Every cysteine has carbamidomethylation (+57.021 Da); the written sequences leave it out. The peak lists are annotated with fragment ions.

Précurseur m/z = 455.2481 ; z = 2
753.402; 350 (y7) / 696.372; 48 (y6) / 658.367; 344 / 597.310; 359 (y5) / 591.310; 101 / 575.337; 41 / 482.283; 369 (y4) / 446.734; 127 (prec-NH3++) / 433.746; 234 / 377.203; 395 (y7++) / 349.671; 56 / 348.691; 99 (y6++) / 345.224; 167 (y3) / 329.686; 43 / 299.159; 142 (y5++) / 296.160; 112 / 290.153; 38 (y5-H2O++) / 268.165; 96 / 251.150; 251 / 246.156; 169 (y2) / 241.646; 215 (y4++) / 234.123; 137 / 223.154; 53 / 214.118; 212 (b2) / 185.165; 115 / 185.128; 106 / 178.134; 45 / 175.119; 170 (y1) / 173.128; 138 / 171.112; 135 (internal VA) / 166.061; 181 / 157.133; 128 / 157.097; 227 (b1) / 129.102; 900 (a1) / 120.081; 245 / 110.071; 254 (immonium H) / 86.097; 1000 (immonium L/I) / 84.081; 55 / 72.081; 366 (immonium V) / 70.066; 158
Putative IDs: {"[+43.0058]-IGVDHVAR": "99%"}
Chemical formula: C38H64N14O12 | Calculated monoisotopic mass: 908.4828 Da | Precursor mass error: -1.3 ppm | Protein match: COP9 signalosome complex subunit 6 (COPS6, Q7L5N1) | Precursor neutral mass: 908.482 Da | Order not shown by the fragments: none

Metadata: Sample origin: Homo sapiens. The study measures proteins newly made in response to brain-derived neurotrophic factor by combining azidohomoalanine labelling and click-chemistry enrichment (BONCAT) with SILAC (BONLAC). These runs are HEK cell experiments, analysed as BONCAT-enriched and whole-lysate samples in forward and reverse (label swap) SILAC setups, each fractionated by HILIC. Conditions of this sample: material: cultured cells; fraction: HILIC fraction 10. The digesting enzyme was trypsin. Note that fragmentation was by HCD.